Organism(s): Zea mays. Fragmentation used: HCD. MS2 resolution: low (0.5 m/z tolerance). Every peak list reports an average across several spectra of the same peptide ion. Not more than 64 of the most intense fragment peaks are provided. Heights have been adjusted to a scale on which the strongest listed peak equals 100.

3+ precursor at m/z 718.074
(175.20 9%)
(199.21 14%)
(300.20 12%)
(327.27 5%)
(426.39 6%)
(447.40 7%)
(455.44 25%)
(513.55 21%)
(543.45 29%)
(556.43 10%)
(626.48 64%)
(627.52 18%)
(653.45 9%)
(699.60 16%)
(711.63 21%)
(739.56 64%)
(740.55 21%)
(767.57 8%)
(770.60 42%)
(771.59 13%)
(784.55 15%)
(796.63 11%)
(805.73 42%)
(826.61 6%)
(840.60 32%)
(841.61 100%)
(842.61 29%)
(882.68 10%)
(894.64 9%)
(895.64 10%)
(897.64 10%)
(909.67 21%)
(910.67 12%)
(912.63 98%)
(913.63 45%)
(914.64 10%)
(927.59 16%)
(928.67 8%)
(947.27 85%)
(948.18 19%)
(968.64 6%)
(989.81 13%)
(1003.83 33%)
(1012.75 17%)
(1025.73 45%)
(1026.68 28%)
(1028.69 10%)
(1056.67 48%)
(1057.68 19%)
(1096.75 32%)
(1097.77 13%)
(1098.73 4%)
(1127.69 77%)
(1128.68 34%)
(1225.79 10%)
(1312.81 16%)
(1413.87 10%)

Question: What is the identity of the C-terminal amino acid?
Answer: Lysine, written K.

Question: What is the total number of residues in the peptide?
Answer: It has 21 residues.

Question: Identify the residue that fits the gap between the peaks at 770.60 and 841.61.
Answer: The peaks are 71.01 apart, matching alanine (A) with residue mass 71.04.

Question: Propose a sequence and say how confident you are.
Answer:
1. RGLVEAITSEALAAARPGELK | confident

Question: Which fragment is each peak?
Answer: b3+ = 327.27, b4+ = 426.39, y10++ = 513.55, y5+ = 543.45, b6+ = 626.48, b6+ isotope = 627.52, y6+ = 699.60, b7+ = 739.56, b7+ isotope = 740.55, y7+ = 770.60, y7+ isotope = 771.59, b16-H2O++ = 796.63, b16++ = 805.73, b8+ = 840.60, y8+ = 841.61, y8+ isotope = 842.61, b18++ = 882.68, y9-H2O+ = 894.64, y9-NH3+ = 895.64, b9-H2O+ = 909.67, b9-H2O+ isotope = 910.67, y9+ = 912.63, b9+ = 927.59, b9+ isotope = 928.67, b19++ = 947.27, y20-H2O++ = 989.81, b20++ = 1003.83, y10+ = 1025.73, y10+ isotope = 1026.68, b10+ = 1056.67, b10+ isotope = 1057.68, y11+ = 1096.75, y11+ isotope = 1097.77, b11+ = 1127.69, b11+ isotope = 1128.68, y12+ = 1225.79, y13+ = 1312.81, y14+ = 1413.87